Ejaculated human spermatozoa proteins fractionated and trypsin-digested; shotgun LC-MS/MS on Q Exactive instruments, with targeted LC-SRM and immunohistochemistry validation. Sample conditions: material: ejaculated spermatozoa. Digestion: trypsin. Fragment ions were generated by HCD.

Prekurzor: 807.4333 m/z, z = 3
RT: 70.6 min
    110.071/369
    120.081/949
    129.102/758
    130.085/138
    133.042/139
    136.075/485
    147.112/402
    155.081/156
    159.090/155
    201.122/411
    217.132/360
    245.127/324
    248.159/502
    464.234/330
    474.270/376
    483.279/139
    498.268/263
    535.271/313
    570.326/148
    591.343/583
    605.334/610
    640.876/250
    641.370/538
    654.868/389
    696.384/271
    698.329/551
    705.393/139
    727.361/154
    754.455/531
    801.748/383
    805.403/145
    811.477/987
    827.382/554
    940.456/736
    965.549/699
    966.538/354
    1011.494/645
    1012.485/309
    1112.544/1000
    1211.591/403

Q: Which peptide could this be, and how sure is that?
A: RKDGLALGPGPFVTALEYATDTK - 99%

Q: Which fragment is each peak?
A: y1 147.112 | y2 248.159 | y4 464.234 | y5 535.271 | y6 698.329 | y7 827.382 | y8 940.456 | y9 1011.494 | y10 1112.544 | y11 1211.591 | y15(2+) 805.403 | b5 570.326 | b6 641.370 | b7 754.455 | b8 811.477 | b10 965.549 | b10(2+) 483.279 | b12(2+) 605.334 | b13(2+) 654.868 | b14(2+) 705.393 | y1-H2O 129.102 | y1-NH3 130.085 | b10-H2O(2+) 474.270 | b14-H2O(2+) 696.384 | precursor-NH3(3+) 801.748 | int GP 155.081 | int VT 201.122 | int PF-CO 217.132 | int PF 245.127 | int PGPFV 498.268 | immonium F 120.081 | immonium Y 136.075

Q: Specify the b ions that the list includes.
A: b5, b6, b7, b8, b10, b12, b13 and b14.

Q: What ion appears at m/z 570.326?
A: Ion: b5. m/z: 570.326. Corresponds to the first 5 residues (RKDGL), charge 1+.